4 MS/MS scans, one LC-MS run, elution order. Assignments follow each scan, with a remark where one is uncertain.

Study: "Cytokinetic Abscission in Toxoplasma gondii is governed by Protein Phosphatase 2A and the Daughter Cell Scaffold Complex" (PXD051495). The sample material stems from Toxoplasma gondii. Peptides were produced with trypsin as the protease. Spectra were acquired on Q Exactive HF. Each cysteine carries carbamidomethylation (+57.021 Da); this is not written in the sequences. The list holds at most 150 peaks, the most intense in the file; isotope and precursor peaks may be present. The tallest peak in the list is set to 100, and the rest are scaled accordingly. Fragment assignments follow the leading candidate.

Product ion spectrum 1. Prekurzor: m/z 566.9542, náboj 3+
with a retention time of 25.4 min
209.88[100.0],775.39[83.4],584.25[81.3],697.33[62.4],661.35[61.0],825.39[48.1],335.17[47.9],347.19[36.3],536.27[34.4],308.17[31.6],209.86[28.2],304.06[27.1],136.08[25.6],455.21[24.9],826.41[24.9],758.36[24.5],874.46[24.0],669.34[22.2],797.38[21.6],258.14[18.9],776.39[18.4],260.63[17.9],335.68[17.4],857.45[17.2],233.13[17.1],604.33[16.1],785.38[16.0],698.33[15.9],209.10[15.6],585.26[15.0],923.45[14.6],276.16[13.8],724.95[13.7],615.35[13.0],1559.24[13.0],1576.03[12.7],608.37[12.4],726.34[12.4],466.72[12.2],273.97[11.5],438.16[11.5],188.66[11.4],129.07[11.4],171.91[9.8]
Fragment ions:
y_2	276.16
y_3	347.19
y_6	604.33
y_7	661.35
y_8	775.39
y_9	874.46
b_2	209.10
b_3	308.17
b_4	455.21
b_5	584.25
b_6	697.33
b_7	825.39
y_2-H2O	258.14
y_8-NH3	758.36
a_6	669.34
b_5 13C	585.26
Candidate: AHVM[Oxidation]EIQVNGGSIAEK
P(correct): 99%
Formula: C71H119N21O25S
Precursor error: +0.1 ppm
Protein: Ribosomal protein RPL3 (RPL3, A0A125YQV2)
Position in protein: 175-190
Organism: Toxoplasma gondii

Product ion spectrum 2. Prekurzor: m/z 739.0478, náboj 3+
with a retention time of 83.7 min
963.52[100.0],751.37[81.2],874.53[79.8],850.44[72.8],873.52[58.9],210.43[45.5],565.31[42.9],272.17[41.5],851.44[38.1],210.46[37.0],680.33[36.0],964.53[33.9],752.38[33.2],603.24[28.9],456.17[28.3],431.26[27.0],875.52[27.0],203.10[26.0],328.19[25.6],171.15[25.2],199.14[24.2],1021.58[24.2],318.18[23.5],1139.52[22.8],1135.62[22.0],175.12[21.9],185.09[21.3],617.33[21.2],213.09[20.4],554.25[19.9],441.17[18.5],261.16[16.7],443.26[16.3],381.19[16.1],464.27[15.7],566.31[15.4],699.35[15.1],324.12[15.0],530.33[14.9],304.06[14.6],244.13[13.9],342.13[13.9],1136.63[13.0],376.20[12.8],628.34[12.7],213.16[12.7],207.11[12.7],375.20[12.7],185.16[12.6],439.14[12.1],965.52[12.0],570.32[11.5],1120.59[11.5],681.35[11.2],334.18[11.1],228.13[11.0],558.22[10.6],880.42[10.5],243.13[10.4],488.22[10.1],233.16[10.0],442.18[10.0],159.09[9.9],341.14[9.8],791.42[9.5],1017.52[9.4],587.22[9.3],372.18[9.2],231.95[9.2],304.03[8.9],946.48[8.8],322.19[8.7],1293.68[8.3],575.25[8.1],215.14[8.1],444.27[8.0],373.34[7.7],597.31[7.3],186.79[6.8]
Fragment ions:
y_1	175.12
y_2	322.19
y_4	464.27
y_5	565.31
y_6	680.33
y_7	751.37
y_8	850.44
y_9	963.52
b_2	199.14
b_3	328.19
b_5	570.32
b_6	699.35
b_10	1139.52
y_3-NH3	376.20
b_6-H2O	681.35
a_2	171.15
int(TAA)	244.13
int(EPD-H2O)	324.12
int(EPD)	342.13
int(ELE)	372.18
int(PDNN)	441.17
int(EPDN)	456.17
int(PDNNI)	554.25
int(PDNN) 13C	442.18
y_5 13C	566.31
y_7 13C	752.38
y_8 13C	851.44
y_9 13C	964.53
Candidate: VVELEEPDNNILVADTAAFR
P(correct): 99%
Formula: C97H155N25O34
Precursor error: +2.1 ppm
Protein: Anonymous antigen-1, putative (TGME49_312630, S8ERI9)
Position in protein: 674-693
Organism: Toxoplasma gondii

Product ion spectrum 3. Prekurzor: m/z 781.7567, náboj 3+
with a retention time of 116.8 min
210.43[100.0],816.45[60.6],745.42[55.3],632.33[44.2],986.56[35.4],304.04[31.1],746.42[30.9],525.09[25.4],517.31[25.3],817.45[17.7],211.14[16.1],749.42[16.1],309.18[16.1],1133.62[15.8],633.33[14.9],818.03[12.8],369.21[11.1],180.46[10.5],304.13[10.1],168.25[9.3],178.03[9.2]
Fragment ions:
y_4	517.31
y_5	632.33
y_6	745.42
y_7	816.45
y_9	986.56
y_10	1133.62
b_4	369.21
b_8-H2O	749.42
int(PL)	211.14
y_6 13C	746.42
y_7 13C	817.45
Candidate: GTPLVADLVSAGEFGLALDTLQR
P(correct): 90%
Formula: C104H171N27O34
Precursor error: +0.0 ppm
Protein: Coatomer protein complex, subunit alpha, putative (TGME49_240650, A0A125YGM1)
Position in protein: 999-1021
Organism: Toxoplasma gondii

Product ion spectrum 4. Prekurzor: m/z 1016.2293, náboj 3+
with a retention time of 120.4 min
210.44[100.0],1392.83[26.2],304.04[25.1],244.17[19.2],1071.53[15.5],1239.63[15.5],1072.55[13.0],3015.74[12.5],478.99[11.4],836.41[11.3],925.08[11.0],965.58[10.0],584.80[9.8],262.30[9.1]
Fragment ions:
y_2	244.17
y_13	1392.83
b_9	1071.53
b_11	1239.63
Candidate: IPIFEEQVDPAVTSQPLTALLEQLGIPK
P(correct): 60%
Alternative assignments: something unlisted, 40%